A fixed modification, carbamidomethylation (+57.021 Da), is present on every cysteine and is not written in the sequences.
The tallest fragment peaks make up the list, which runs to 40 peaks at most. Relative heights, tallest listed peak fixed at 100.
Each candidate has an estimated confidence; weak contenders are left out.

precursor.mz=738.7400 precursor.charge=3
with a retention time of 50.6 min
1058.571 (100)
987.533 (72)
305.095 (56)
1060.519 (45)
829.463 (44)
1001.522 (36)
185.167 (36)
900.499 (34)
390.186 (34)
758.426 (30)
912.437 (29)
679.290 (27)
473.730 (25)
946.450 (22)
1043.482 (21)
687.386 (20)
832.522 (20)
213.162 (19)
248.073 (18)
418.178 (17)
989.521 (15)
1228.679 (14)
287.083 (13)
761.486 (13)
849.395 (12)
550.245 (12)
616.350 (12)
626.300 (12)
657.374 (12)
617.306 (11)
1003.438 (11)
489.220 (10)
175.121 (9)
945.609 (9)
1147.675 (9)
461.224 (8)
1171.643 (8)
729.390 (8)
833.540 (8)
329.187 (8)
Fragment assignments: y7 = 761.486, y8 = 832.522, y9 = 945.609, y19^2 = 1001.522, b2 = 213.162, b12-18^2 = 626.300, a2 = 185.167
Proposed peptide: IVASSHDHGYTTLATSVTLLK (fairly high, 90%)
PTMs: none
Molecular formula: C98H160N26O32
Bond coverage: 4 of 20
Source protein: Isoform B of SWI/SNF-related matrix-associated actin-dependent regulator of chromatin subfamily B member 1 (SMARCB1, Q12824-2)
Location: 63-83
Protein's organism: Homo sapiens
Observed mass: 2213.198 Da
Probable second peptide in the scan: TAIHTAAMDMLGGPGIESQCR/3 at m/z 739.36, with y1 = 175.121, y4 = 550.245, y5 = 679.290, y7 = 849.395, b9 = 912.437, y8 = 946.450, b10 = 1043.482

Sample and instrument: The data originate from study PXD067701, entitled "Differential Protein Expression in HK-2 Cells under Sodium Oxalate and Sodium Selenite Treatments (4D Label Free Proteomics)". In terms of species, the sample is from Homo sapiens. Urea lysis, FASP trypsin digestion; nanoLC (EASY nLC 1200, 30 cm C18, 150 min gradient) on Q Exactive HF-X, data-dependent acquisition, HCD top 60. Sample conditions: strain: HK-2; material: cells. Enzymatic digestion was performed using trypsin. For these spectra the fragmentation method was HCD.